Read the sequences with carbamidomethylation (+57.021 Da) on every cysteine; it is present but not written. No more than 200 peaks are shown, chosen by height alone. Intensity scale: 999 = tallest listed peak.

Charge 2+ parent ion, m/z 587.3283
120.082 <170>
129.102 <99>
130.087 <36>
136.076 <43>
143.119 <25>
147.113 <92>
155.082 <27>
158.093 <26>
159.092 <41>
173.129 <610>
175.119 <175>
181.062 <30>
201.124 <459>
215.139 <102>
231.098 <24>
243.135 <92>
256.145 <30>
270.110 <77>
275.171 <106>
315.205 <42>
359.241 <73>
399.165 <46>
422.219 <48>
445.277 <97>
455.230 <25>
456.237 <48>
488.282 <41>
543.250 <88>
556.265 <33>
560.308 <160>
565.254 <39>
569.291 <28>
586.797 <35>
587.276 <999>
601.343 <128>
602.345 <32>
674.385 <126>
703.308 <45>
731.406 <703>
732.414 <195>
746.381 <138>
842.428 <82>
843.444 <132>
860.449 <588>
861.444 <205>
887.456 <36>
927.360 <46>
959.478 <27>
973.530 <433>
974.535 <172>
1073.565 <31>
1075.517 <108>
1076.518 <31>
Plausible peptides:
1. SLLEGSVELAR (high, 99%)
Calculated monoisotopic mass: 1172.6401 Da | Protein match: tRNA(Ile)-lysidine synthase (tilS, Q57BI8) | Species: Brucella abortus | Observed mass: 1172.642 Da
Peak identities:
731.406	y7
173.129	a2
860.449	y8
201.124	b2
973.530	y9
732.414	y7 M+1
175.119	y1
974.535	y9 M+1
674.385	y6
215.139	int LE-CO
243.135	int LE
359.241	y3
422.219	y8-NH3^2+
488.282	y4
569.291	b6-H2O
158.093	y1-NH3

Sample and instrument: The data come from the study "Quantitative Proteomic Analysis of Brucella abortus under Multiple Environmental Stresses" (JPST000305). This sample is of Brucella abortus origin. The sample: strain: 104-M; material: cells. The peptides come from proteins digested with trypsin. Acquired on Q Exactive.